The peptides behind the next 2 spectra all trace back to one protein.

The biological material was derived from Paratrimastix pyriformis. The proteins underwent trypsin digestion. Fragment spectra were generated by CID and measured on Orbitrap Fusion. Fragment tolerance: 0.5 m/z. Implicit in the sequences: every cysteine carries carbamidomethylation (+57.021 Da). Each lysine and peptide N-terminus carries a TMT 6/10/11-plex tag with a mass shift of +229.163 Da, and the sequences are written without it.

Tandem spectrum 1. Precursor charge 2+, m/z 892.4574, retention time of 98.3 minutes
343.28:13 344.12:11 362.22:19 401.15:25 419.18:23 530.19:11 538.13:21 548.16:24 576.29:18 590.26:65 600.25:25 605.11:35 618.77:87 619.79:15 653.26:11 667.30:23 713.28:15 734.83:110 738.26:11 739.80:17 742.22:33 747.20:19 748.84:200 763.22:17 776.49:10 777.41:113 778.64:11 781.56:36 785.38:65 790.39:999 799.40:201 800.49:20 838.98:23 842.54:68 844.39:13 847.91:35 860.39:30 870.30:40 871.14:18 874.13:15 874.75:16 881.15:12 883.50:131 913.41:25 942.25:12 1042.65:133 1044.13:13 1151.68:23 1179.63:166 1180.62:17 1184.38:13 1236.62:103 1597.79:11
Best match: LQELEAEHGPYTPA (0.99)
Ion assignments: 790.39 [b12-H2O²⁺] | 799.40 [b12²⁺] | 748.84 [b11²⁺] | 1179.63 [b8] | 1042.65 [b7] | 883.50 [parent-H2O²⁺] | 1236.62 [b9] | 618.77 [b9²⁺] | 842.54 [b5] | 590.26 [b8²⁺] | 847.91 [b13²⁺] | 605.11 [y6] | 742.22 [y7] | 913.41 [b6] | 600.25 [b3] | 548.16 [y5] | 667.30 [b10²⁺] | 1180.62 [b8 isotope]

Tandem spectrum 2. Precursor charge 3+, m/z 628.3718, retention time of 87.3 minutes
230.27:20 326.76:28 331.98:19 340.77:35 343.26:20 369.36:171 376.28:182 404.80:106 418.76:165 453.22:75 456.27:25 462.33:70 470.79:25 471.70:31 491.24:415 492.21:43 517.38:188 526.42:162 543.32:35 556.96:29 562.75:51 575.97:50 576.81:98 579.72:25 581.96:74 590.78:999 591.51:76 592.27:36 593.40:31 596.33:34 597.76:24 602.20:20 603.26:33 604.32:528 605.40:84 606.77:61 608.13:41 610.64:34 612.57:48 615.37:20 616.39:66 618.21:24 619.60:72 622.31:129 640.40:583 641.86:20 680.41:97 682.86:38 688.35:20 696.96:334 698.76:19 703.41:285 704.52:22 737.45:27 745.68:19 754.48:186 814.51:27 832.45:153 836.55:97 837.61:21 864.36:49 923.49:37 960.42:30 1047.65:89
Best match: LLSHGVSQEVIDK (0.99)
Ion assignments: 590.78 [b9²⁺] | 640.40 [b10²⁺] | 604.32 [y3] | 491.24 [y2] | 696.96 [b11²⁺] | 703.41 [y4] | 517.38 [b8-H2O²⁺] | 754.48 [b12²⁺] | 376.28 [y1] | 369.36 [b5²⁺] | 418.76 [b6²⁺] | 526.42 [b8²⁺] | 832.45 [y5] | 622.31 [parent-H2O³⁺] | 836.55 [b6] | 680.41 [b4] | 1047.65 [y7] | 605.40 [y3 isotope] | 462.33 [b7²⁺] | 492.21 [y2 isotope] | 923.49 [b7] | 340.77 [b4²⁺] | 543.32 [b3] | 814.51 [y5-H2O] | 737.45 [b5] | 456.27 [b2] | 704.52 [y4 isotope] | 837.61 [b6 isotope] | 343.26 [b1]

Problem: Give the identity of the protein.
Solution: Trehalase (PAPYR_6111, A0ABQ8UFV5).

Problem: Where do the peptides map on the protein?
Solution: LLSHGVSQEVIDK (909-921), LQELEAEHGPYTPA (966-979).

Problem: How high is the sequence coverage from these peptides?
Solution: A total of 27 of 1071 residues (3%).